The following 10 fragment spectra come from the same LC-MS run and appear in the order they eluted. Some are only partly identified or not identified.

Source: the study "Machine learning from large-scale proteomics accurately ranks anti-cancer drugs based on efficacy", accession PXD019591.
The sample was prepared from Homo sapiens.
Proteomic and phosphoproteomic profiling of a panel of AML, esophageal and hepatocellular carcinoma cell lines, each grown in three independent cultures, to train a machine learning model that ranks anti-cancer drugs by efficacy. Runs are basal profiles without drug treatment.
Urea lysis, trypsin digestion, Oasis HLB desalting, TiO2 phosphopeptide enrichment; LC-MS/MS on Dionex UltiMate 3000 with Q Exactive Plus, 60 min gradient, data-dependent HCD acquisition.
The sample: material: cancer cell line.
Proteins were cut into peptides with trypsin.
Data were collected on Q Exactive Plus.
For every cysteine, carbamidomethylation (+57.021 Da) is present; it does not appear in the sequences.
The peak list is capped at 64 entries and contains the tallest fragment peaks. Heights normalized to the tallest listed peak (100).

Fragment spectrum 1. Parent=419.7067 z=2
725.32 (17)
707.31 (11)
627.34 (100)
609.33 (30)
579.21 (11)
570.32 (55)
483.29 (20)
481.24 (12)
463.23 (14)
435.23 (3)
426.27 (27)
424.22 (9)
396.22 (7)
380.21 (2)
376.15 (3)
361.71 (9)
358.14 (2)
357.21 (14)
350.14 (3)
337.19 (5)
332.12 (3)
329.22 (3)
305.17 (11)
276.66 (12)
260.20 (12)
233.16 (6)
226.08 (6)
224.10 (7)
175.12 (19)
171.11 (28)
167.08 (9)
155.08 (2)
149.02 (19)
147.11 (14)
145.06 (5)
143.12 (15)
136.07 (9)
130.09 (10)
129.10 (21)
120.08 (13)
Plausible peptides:
* LGSGPS[+79.9663]IK (confidence 95%)
Theoretical neutral mass: 837.3997 Da
Matched intensity: 63%
Stretches of unproven order: S3-S6
Assignments:
725.32 (17) = y7
707.31 (11) = y7-18
627.34 (100) = y7-98
609.33 (30) = ?
579.21 (11) = b6
570.32 (55) = y6-98
483.29 (20) = y5-98
481.24 (12) = b6-98
463.23 (14) = ?
435.23 (3) = ?
426.27 (27) = y4-98
424.22 (9) = ?
396.22 (7) = ?
380.21 (2) = ?
376.15 (3) = ?
361.71 (9) = ?
358.14 (2) = ?
357.21 (14) = ?
350.14 (3) = ?
337.19 (5) = ?
332.12 (3) = ?
329.22 (3) = y3-98
305.17 (11) = ?
276.66 (12) = ?
260.20 (12) = y2
233.16 (6) = ?
226.08 (6) = ?
224.10 (7) = ?
175.12 (19) = ?
171.11 (28) = b2
167.08 (9) = ?
155.08 (2) = internal GP
149.02 (19) = ?
147.11 (14) = y1
145.06 (5) = internal GS
143.12 (15) = a2
136.07 (9) = ?
130.09 (10) = y1-17
129.10 (21) = y1-18
120.08 (13) = ?

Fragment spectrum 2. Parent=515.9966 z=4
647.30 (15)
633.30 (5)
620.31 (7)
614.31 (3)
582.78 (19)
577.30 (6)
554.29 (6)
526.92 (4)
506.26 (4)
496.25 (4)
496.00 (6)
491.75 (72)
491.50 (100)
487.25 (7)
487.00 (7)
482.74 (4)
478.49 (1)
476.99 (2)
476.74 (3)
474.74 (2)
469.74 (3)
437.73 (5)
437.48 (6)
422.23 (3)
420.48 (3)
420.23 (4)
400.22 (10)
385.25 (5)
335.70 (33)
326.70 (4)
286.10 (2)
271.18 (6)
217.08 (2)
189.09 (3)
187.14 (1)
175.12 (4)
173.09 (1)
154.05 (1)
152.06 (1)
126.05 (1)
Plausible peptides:
* SES[+79.9663]WARPRPDEERPLR (confidence 85%)
* S[+79.9663]ESWARPRPDEERPLR (confidence 15%)
The site of the modification is ambiguous.
Theoretical neutral mass: 2059.9589 Da
Matched intensity: 77%
Stretches of unproven order: S1-E2, W4-R6, P7-R8, P9-D10, P14-L15
Assignments for the leading candidate:
647.30 (15) = b11-98(2+)
633.30 (5) = ?
620.31 (7) = ?
614.31 (3) = ?
582.78 (19) = b10-98(2+)
577.30 (6) = ?
554.29 (6) = ?
526.92 (4) = ?
506.26 (4) = y8(2+)
496.25 (4) = ?
496.00 (6) = ?
491.75 (72) = parent-98(4+) M+1
491.50 (100) = parent-98(4+)
487.25 (7) = ?
487.00 (7) = ?
482.74 (4) = ?
478.49 (1) = ?
476.99 (2) = ?
476.74 (3) = b8-98(2+)
474.74 (2) = ?
469.74 (3) = ?
437.73 (5) = ?
437.48 (6) = ?
422.23 (3) = y10(3+)
420.48 (3) = y13(4+) M+1
420.23 (4) = y13(4+)
400.22 (10) = y6(2+)
385.25 (5) = y3
335.70 (33) = y5(2+)
326.70 (4) = y5-18(2+)
286.10 (2) = b3-98
271.18 (6) = y4(2+)
217.08 (2) = b2
189.09 (3) = a2
187.14 (1) = ?
175.12 (4) = y1
173.09 (1) = ?
154.05 (1) = ?
152.06 (1) = ?
126.05 (1) = ?

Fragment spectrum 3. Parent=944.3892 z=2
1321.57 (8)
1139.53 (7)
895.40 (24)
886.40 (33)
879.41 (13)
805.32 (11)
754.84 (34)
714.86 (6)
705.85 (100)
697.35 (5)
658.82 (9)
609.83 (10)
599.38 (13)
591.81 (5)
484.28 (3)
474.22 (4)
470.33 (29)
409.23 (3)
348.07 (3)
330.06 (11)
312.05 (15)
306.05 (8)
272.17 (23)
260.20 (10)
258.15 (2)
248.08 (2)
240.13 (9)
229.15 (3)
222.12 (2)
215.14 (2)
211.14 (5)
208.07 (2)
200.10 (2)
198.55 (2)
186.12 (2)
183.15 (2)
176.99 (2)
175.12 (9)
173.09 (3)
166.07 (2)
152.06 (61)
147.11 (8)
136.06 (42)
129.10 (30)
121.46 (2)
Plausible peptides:
* KESESEDSS[+79.9663]DDEPLIK (confidence 45%)
* KESESEDS[+79.9663]SDDEPLIK (confidence 40%)
The site of the modification is ambiguous.
Assignments for the leading candidate:
1321.57 (8) = ?
1139.53 (7) = ?
895.40 (24) = parent-98(2+)
886.40 (33) = ?
879.41 (13) = ?
805.32 (11) = b7
754.84 (34) = ?
714.86 (6) = ?
705.85 (100) = ?
697.35 (5) = ?
658.82 (9) = ?
609.83 (10) = ?
599.38 (13) = y5
591.81 (5) = ?
484.28 (3) = ?
474.22 (4) = b4
470.33 (29) = y4
409.23 (3) = ?
348.07 (3) = ?
330.06 (11) = ?
312.05 (15) = ?
306.05 (8) = ?
272.17 (23) = ?
260.20 (10) = y2
258.15 (2) = b2
248.08 (2) = ?
240.13 (9) = b2-18
229.15 (3) = ?
222.12 (2) = ?
215.14 (2) = ?
211.14 (5) = ?
208.07 (2) = ?
200.10 (2) = ?
198.55 (2) = ?
186.12 (2) = ?
183.15 (2) = ?
176.99 (2) = ?
175.12 (9) = ?
173.09 (3) = ?
166.07 (2) = ?
152.06 (61) = ?
147.11 (8) = y1
136.06 (42) = ?
129.10 (30) = y1-18
121.46 (2) = ?

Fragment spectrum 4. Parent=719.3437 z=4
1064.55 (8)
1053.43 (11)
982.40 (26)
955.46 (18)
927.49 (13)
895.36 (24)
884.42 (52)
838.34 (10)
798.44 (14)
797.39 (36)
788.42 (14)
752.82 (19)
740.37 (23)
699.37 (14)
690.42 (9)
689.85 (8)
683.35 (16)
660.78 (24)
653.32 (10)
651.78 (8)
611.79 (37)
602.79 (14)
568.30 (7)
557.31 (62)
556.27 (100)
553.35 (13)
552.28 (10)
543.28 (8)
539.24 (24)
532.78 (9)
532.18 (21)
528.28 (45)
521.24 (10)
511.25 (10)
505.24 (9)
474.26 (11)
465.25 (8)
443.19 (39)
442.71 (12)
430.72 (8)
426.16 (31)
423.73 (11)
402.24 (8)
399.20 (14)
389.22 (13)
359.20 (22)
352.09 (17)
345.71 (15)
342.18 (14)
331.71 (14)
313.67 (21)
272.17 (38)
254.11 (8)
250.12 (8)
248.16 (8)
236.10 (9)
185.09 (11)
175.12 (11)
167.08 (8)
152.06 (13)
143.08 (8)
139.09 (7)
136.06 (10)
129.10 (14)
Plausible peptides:
* SVRPIHSS[+79.9663]TSS[+79.9663]PTISIHEVGHTGVTK (confidence 45%)
* SVRPIHSS[+79.9663]TS[+79.9663]SPTISIHEVGHTGVTK (confidence 10%)
* SVRPIHS[+79.9663]STSS[+79.9663]PTISIHEVGHTGVTK (confidence 10%)
* SVRPIHSST[+79.9663]SS[+79.9663]PTISIHEVGHTGVTK (confidence 5%)
* something else (confidence 30%)
The site of the modification is ambiguous.
Assignments for the leading candidate:
1064.55 (8) = y10
1053.43 (11) = ?
982.40 (26) = ?
955.46 (18) = ?
927.49 (13) = y9
895.36 (24) = ?
884.42 (52) = ?
838.34 (10) = ?
798.44 (14) = y8
797.39 (36) = ?
788.42 (14) = y15(2+)
752.82 (19) = ?
740.37 (23) = ?
699.37 (14) = y7
690.42 (9) = ?
689.85 (8) = ?
683.35 (16) = ?
660.78 (24) = ?
653.32 (10) = ?
651.78 (8) = ?
611.79 (37) = ?
602.79 (14) = ?
568.30 (7) = ?
557.31 (62) = ?
556.27 (100) = ?
553.35 (13) = b5
552.28 (10) = ?
543.28 (8) = ?
539.24 (24) = ?
532.78 (9) = y10(2+)
532.18 (21) = ?
528.28 (45) = ?
521.24 (10) = ?
511.25 (10) = ?
505.24 (9) = ?
474.26 (11) = b9-98(2+)
465.25 (8) = ?
443.19 (39) = ?
442.71 (12) = ?
430.72 (8) = ?
426.16 (31) = ?
423.73 (11) = b8-98(2+)
402.24 (8) = ?
399.20 (14) = ?
389.22 (13) = b7(2+)
359.20 (22) = ?
352.09 (17) = ?
345.71 (15) = b6(2+)
342.18 (14) = ?
331.71 (14) = ?
313.67 (21) = ?
272.17 (38) = ?
254.11 (8) = ?
250.12 (8) = ?
248.16 (8) = y2
236.10 (9) = ?
185.09 (11) = ?
175.12 (11) = ?
167.08 (8) = ?
152.06 (13) = ?
143.08 (8) = ?
139.09 (7) = ?
136.06 (10) = ?
129.10 (14) = y1-18

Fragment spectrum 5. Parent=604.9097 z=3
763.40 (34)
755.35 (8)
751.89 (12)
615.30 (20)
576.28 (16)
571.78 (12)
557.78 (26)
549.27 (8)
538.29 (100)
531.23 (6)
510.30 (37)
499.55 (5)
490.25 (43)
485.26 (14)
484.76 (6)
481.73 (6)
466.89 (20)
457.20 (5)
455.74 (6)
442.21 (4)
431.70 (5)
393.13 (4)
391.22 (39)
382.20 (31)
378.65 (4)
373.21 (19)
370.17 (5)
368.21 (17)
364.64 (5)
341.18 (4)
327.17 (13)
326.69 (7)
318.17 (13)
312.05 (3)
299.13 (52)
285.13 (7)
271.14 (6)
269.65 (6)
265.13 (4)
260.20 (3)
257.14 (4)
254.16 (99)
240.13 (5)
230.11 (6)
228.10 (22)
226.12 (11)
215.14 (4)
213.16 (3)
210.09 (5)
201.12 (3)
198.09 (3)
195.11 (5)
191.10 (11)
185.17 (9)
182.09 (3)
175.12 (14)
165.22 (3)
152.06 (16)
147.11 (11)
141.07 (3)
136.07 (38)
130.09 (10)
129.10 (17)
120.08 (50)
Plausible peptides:
* RPHFPQFS[+79.9663]YSAS[+79.9663]GTA (confidence 90%)
* RPHFPQFS[+79.9663]YSASGT[+79.9663]A (confidence 5%)
The site of the modification is ambiguous.
Theoretical neutral mass: 1811.7070 Da
Matched intensity: 55%
Stretches of unproven order: R1-P2, S8-G13, T14-A15
Assignments for the leading candidate:
763.40 (34) = b6
755.35 (8) = ?
751.89 (12) = ?
615.30 (20) = b10-98(2+)
576.28 (16) = ?
571.78 (12) = b9-98(2+)
557.78 (26) = ?
549.27 (8) = ?
538.29 (100) = b4
531.23 (6) = ?
510.30 (37) = a4
499.55 (5) = ?
490.25 (43) = b8-98(2+)
485.26 (14) = ?
484.76 (6) = ?
481.73 (6) = ?
466.89 (20) = ?
457.20 (5) = ?
455.74 (6) = b7(2+)
442.21 (4) = ?
431.70 (5) = ?
393.13 (4) = ?
391.22 (39) = b3
382.20 (31) = b6(2+)
378.65 (4) = ?
373.21 (19) = b3-18
370.17 (5) = ?
368.21 (17) = ?
364.64 (5) = ?
341.18 (4) = ?
327.17 (13) = ?
326.69 (7) = ?
318.17 (13) = b5(2+)
312.05 (3) = ?
299.13 (52) = ?
285.13 (7) = internal HF
271.14 (6) = ?
269.65 (6) = b4(2+)
265.13 (4) = ?
260.20 (3) = ?
257.14 (4) = internal HF-28
254.16 (99) = b2
240.13 (5) = ?
230.11 (6) = y3-18
228.10 (22) = ?
226.12 (11) = internal PQ
215.14 (4) = ?
213.16 (3) = ?
210.09 (5) = ?
201.12 (3) = ?
198.09 (3) = ?
195.11 (5) = ?
191.10 (11) = y2
185.17 (9) = ?
182.09 (3) = ?
175.12 (14) = ?
165.22 (3) = ?
152.06 (16) = ?
147.11 (11) = ?
141.07 (3) = ?
136.07 (38) = ?
130.09 (10) = ?
129.10 (17) = ?
120.08 (50) = F immonium

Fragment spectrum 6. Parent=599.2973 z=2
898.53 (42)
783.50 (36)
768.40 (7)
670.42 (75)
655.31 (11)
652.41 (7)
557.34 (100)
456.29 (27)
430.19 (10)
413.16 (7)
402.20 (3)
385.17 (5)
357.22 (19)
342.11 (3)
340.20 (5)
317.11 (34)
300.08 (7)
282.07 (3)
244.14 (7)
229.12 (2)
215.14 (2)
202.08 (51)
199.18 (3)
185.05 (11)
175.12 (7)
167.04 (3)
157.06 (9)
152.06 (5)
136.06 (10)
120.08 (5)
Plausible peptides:
* NSDLLTVLS[+79.9663]R (confidence 99%)
Theoretical neutral mass: 1196.5802 Da
Matched intensity: 89%
Stretches of unproven order: N1-S2, T6-L8
Assignments:
898.53 (42) = y8-98
783.50 (36) = y7-98
768.40 (7) = y6
670.42 (75) = y6-98
655.31 (11) = y5
652.41 (7) = ?
557.34 (100) = y5-98
456.29 (27) = y4-98
430.19 (10) = b4
413.16 (7) = b4-17
402.20 (3) = a4
385.17 (5) = ?
357.22 (19) = y3-98
342.11 (3) = y2
340.20 (5) = ?
317.11 (34) = b3
300.08 (7) = b3-17
282.07 (3) = ?
244.14 (7) = y2-98
229.12 (2) = internal DL
215.14 (2) = internal LT
202.08 (51) = b2
199.18 (3) = ?
185.05 (11) = b2-17
175.12 (7) = y1
167.04 (3) = ?
157.06 (9) = ?
152.06 (5) = ?
136.06 (10) = ?
120.08 (5) = ?

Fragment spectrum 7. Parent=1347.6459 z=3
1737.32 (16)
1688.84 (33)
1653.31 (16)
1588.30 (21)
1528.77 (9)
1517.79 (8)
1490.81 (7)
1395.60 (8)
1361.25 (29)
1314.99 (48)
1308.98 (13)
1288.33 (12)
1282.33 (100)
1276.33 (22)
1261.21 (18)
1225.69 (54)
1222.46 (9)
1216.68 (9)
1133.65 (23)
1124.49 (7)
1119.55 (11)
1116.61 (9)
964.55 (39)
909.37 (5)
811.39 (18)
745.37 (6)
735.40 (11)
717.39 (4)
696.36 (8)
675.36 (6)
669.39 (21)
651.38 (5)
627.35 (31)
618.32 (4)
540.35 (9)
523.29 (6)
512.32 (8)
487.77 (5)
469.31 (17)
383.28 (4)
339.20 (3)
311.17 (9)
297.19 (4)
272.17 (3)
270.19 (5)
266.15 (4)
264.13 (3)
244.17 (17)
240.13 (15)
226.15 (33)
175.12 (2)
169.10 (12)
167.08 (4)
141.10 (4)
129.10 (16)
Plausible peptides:
* RLLEDS[+79.9663]DS[+79.9663]EDEAAPSPLQPALRPNPTAILDEAPKPK (confidence 90%)
Theoretical neutral mass: 4039.9181 Da
Matched intensity: 59%
Stretches of unproven order: R1-L2, S6-D7, S8-D10, E11-A12, P14-S15, P16-Q18, P19-R22, P23-D30, P33-K34, P35-K36
Assignments:
1737.32 (16) = ?
1688.84 (33) = ?
1653.31 (16) = ?
1588.30 (21) = ?
1528.77 (9) = ?
1517.79 (8) = y29-98(2+)
1490.81 (7) = y14
1395.60 (8) = ?
1361.25 (29) = y26(2+)
1314.99 (48) = parent-98(3+)
1308.98 (13) = ?
1288.33 (12) = ?
1282.33 (100) = ?
1276.33 (22) = ?
1261.21 (18) = y24(2+)
1225.69 (54) = y23(2+)
1222.46 (9) = b10-98
1216.68 (9) = y23-18(2+)
1133.65 (23) = y21(2+)
1124.49 (7) = ?
1119.55 (11) = ?
1116.61 (9) = ?
964.55 (39) = y18(2+)
909.37 (5) = b7
811.39 (18) = b7-98
745.37 (6) = ?
735.40 (11) = ?
717.39 (4) = ?
696.36 (8) = b6-98
675.36 (6) = ?
669.39 (21) = y6
651.38 (5) = y6-18
627.35 (31) = b5
618.32 (4) = ?
540.35 (9) = y5
523.29 (6) = internal PSPLQ
512.32 (8) = b4
487.77 (5) = ?
469.31 (17) = y4
383.28 (4) = b3
339.20 (3) = internal PLQ
311.17 (9) = ?
297.19 (4) = internal APK
272.17 (3) = ?
270.19 (5) = b2
266.15 (4) = ?
264.13 (3) = ?
244.17 (17) = y2
240.13 (15) = internal AAP
226.15 (33) = y2-18
175.12 (2) = ?
169.10 (12) = internal AP
167.08 (4) = ?
141.10 (4) = internal AP-28
129.10 (16) = y1-18

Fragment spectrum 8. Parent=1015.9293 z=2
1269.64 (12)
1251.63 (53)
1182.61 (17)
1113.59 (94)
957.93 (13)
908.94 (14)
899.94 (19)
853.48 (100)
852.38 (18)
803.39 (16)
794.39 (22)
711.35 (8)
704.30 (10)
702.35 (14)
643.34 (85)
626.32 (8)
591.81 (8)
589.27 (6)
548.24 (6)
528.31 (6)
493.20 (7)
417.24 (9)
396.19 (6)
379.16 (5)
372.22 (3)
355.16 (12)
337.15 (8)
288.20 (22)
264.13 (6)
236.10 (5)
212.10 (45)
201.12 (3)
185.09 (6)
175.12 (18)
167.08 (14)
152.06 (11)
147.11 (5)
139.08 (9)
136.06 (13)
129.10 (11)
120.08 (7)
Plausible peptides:
* PNPSS[+79.9663]TSS[+79.9663]PYPLPEEIR (confidence 75%)
* PNPSST[+79.9663]SS[+79.9663]PYPLPEEIR (confidence 15%)
* PNPS[+79.9663]STSS[+79.9663]PYPLPEEIR (confidence 5%)
The site of the modification is ambiguous.
Assignments for the leading candidate:
1269.64 (12) = y11-98
1251.63 (53) = ?
1182.61 (17) = y10-98
1113.59 (94) = y9
957.93 (13) = ?
908.94 (14) = ?
899.94 (19) = ?
853.48 (100) = y7
852.38 (18) = ?
803.39 (16) = ?
794.39 (22) = ?
711.35 (8) = ?
704.30 (10) = ?
702.35 (14) = ?
643.34 (85) = y5
626.32 (8) = y5-17
591.81 (8) = y10-98(2+)
589.27 (6) = ?
548.24 (6) = ?
528.31 (6) = ?
493.20 (7) = ?
417.24 (9) = y3
396.19 (6) = b4
379.16 (5) = b4-17
372.22 (3) = ?
355.16 (12) = ?
337.15 (8) = ?
288.20 (22) = y2
264.13 (6) = ?
236.10 (5) = ?
212.10 (45) = b2
201.12 (3) = ?
185.09 (6) = internal PS
175.12 (18) = y1
167.08 (14) = internal PS-18
152.06 (11) = ?
147.11 (5) = ?
139.08 (9) = ?
136.06 (13) = ?
129.10 (11) = ?
120.08 (7) = ?

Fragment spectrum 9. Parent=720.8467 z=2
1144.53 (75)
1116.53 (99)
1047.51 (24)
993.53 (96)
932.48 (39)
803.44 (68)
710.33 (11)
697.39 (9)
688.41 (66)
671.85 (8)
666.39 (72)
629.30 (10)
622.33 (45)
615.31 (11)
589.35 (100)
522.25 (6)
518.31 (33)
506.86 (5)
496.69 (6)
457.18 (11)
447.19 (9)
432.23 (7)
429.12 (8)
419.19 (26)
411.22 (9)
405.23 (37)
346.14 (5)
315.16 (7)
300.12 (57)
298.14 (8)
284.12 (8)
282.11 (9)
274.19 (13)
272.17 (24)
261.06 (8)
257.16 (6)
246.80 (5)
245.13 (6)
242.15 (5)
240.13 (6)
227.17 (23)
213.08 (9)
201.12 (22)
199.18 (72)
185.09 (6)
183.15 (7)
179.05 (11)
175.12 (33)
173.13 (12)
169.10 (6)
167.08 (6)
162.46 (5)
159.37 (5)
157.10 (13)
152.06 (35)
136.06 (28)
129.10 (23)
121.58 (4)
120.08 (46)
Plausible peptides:
* LLS[+79.9663]DEDVALMVR (confidence 99%)
Theoretical neutral mass: 1439.6731 Da
Matched intensity: 46%
Stretches of unproven order: none
Assignments:
1144.53 (75) = ?
1116.53 (99) = y10-98
1047.51 (24) = y9
993.53 (96) = ?
932.48 (39) = y8
803.44 (68) = y7
710.33 (11) = ?
697.39 (9) = ?
688.41 (66) = y6
671.85 (8) = parent-98(2+)
666.39 (72) = ?
629.30 (10) = ?
622.33 (45) = ?
615.31 (11) = y11-98(2+)
589.35 (100) = y5
522.25 (6) = ?
518.31 (33) = y4
506.86 (5) = ?
496.69 (6) = ?
457.18 (11) = ?
447.19 (9) = ?
432.23 (7) = ?
429.12 (8) = ?
419.19 (26) = ?
411.22 (9) = b4-98
405.23 (37) = y3
346.14 (5) = ?
315.16 (7) = ?
300.12 (57) = ?
298.14 (8) = ?
284.12 (8) = ?
282.11 (9) = ?
274.19 (13) = y2
272.17 (24) = ?
261.06 (8) = ?
257.16 (6) = y2-17
246.80 (5) = ?
245.13 (6) = internal LM
242.15 (5) = ?
240.13 (6) = ?
227.17 (23) = b2
213.08 (9) = ?
201.12 (22) = ?
199.18 (72) = a2
185.09 (6) = ?
183.15 (7) = ?
179.05 (11) = ?
175.12 (33) = y1
173.13 (12) = ?
169.10 (6) = ?
167.08 (6) = ?
162.46 (5) = ?
159.37 (5) = ?
157.10 (13) = ?
152.06 (35) = ?
136.06 (28) = ?
129.10 (23) = ?
121.58 (4) = ?
120.08 (46) = ?

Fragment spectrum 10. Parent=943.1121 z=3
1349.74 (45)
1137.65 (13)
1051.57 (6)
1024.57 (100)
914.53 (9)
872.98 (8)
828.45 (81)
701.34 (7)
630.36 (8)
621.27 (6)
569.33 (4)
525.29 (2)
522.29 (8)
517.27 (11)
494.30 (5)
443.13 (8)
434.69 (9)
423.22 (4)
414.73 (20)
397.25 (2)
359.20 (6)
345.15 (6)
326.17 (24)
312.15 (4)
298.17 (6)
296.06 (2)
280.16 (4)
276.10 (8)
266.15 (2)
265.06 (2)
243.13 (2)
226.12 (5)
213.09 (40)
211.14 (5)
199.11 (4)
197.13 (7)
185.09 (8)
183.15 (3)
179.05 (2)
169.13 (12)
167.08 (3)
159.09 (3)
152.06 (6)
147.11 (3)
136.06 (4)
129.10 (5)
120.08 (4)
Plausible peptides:
* S[+79.9663]QFFEQGSSDSVVPDLPVPTISAPSR (confidence 90%)
Theoretical neutral mass: 2826.3113 Da
Matched intensity: 83%
Stretches of unproven order: S1-Q2, F4-V13, P14-D15, P17-V18, P19-T20, S22-A23, P24-R26
Assignments:
1349.74 (45) = y13
1137.65 (13) = y11
1051.57 (6) = ?
1024.57 (100) = y10
914.53 (9) = ?
872.98 (8) = ?
828.45 (81) = y8
701.34 (7) = ?
630.36 (8) = y6
621.27 (6) = b5-98
569.33 (4) = y11(2+)
525.29 (2) = ?
522.29 (8) = internal PDLPV
517.27 (11) = y5
494.30 (5) = ?
443.13 (8) = b3
434.69 (9) = ?
423.22 (4) = internal PDLP
414.73 (20) = y8(2+)
397.25 (2) = ?
359.20 (6) = y3
345.15 (6) = b3-98
326.17 (24) = internal PDL
312.15 (4) = internal VPD
298.17 (6) = internal VPT
296.06 (2) = b2
280.16 (4) = internal VPT-18
276.10 (8) = ?
266.15 (2) = ?
265.06 (2) = ?
243.13 (2) = ?
226.12 (5) = ?
213.09 (40) = internal PD
211.14 (5) = internal LP
199.11 (4) = internal PT
197.13 (7) = internal VP
185.09 (8) = internal PS
183.15 (3) = internal LP-28
179.05 (2) = ?
169.13 (12) = internal VP-28
167.08 (3) = internal PS-18
159.09 (3) = ?
152.06 (6) = ?
147.11 (3) = ?
136.06 (4) = ?
129.10 (5) = ?
120.08 (4) = F immonium